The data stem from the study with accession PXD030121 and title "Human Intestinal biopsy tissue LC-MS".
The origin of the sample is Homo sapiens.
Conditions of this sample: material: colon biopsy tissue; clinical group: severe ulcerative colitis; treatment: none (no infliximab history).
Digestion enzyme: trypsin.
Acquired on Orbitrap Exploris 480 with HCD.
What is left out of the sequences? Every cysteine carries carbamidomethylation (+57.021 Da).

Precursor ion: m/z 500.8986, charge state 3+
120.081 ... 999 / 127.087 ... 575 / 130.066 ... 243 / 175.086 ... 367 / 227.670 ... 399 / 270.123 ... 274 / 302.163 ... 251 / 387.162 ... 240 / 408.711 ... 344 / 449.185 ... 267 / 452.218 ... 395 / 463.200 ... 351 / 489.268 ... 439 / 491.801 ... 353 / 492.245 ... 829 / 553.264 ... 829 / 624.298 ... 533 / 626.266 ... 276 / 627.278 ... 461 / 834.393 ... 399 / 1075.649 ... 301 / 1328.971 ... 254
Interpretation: EWFWDLATGTM(+15.99)K
Assignment confidence: very likely
Competing matches: none close
Cleavages seen: 4 of 11
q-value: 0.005
From protein: Hemopexin (HPX, P02790)
Residues: 167-178
Precursor neutral mass: 1499.674 Da
Order taken from the database: E1-F3, W4-L6, G9-K12
Ion assignments: 120.081 [F immonium], 449.185 [internal-FWD], 452.218 [y4], 463.200 [b3], 489.268 [y5-CH4SO], 553.264 [y5], 624.298 [y6], 834.393 [y8-H2O]